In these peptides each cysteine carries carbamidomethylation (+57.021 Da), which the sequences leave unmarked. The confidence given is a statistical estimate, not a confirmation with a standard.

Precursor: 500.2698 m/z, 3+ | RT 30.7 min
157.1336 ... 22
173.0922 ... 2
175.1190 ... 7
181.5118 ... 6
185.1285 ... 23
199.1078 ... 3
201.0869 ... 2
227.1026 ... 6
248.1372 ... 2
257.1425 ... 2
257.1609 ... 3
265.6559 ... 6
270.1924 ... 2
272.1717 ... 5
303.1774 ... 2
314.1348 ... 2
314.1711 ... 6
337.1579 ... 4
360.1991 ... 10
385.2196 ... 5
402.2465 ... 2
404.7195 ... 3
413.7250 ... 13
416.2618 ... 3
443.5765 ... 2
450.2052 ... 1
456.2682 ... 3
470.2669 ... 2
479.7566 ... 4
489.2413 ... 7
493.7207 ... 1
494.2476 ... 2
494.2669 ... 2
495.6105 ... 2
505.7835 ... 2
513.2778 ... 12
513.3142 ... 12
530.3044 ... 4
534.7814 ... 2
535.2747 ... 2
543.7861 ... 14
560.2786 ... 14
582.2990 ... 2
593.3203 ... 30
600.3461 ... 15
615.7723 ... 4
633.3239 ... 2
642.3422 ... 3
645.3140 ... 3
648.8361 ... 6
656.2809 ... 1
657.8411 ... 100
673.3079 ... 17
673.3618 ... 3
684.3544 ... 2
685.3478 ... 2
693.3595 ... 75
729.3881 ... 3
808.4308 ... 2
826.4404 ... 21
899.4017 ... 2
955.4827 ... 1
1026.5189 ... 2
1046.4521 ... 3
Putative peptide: LAEVQRELAEGQR
Posterior probability: 99%
PTMs: none; Formula: C62H107N21O22; Calculated monoisotopic mass: 1497.7900 Da; Intensity explained: 74%; Bond coverage: 11 of 12; Measured neutral mass: 1497.788 Da
Peaks accounted for:
157.1336 ... 22 (a2)
173.0922 ... 2 (internal-AE-CO)
175.1190 ... 7 (y1)
181.5118 ... 6 (?)
185.1285 ... 23 (b2)
199.1078 ... 3 (?)
201.0869 ... 2 (internal-AE)
227.1026 ... 6 (?)
248.1372 ... 2 (?)
257.1425 ... 2 (?)
257.1609 ... 3 (?)
265.6559 ... 6 (?)
270.1924 ... 2 (?)
272.1717 ... 5 (?)
303.1774 ... 2 (y2)
314.1348 ... 2 (?)
314.1711 ... 6 (b3)
337.1579 ... 4 (?)
360.1991 ... 10 (y3)
385.2196 ... 5 (?)
402.2465 ... 2 (?)
404.7195 ... 3 (b7-H2O²⁺)
413.7250 ... 13 (b7²⁺)
416.2618 ... 3 (?)
443.5765 ... 2 (?)
450.2052 ... 1 (?)
456.2682 ... 3 (?)
470.2669 ... 2 (b8²⁺)
479.7566 ... 4 (y8²⁺)
489.2413 ... 7 (y4)
493.7207 ... 1 (?)
494.2476 ... 2 (?)
494.2669 ... 2 (precursor-H2O³⁺)
495.6105 ... 2 (?)
505.7835 ... 2 (b9²⁺)
513.2778 ... 12 (internal-EVQR)
513.3142 ... 12 (?)
530.3044 ... 4 (?)
534.7814 ... 2 (y9-H2O²⁺)
535.2747 ... 2 (y9-NH3²⁺)
543.7861 ... 14 (y9²⁺)
560.2786 ... 14 (y5)
582.2990 ... 2 (?)
593.3203 ... 30 (y10²⁺)
600.3461 ... 15 (?)
615.7723 ... 4 (?)
633.3239 ... 2 (?)
642.3422 ... 3 (?)
645.3140 ... 3 (?)
648.8361 ... 6 (y11-H2O²⁺)
656.2809 ... 1 (?)
657.8411 ... 100 (y11²⁺)
673.3079 ... 17 (?)
673.3618 ... 3 (y6)
684.3544 ... 2 (y12-H2O²⁺)
685.3478 ... 2 (?)
693.3595 ... 75 (y12²⁺)
729.3881 ... 3 (?)
808.4308 ... 2 (b7-H2O)
826.4404 ... 21 (b7)
899.4017 ... 2 (?)
955.4827 ... 1 (?)
1026.5189 ... 2 (?)
1046.4521 ... 3 (?)

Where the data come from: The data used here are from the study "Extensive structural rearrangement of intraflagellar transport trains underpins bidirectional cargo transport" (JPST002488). Sample source (organism): Chlamydomonas reinhardtii. The sample: strain: CC-4422 (dhc1b-3, mt+); genotype: dhc1b-3 temperature-sensitive dynein-2 heavy chain mutant; material: cilia; treatment: 34 °C for 10 hours, in situ DSSO cross-linking; medium: Tris-acetate-phosphate (TAP); extract: DSSO cross-linked peptides, size exclusion chromatography fraction; fraction: SEC B12. Peptides were produced with trypsin as the protease. Acquisition instrument: Orbitrap Eclipse.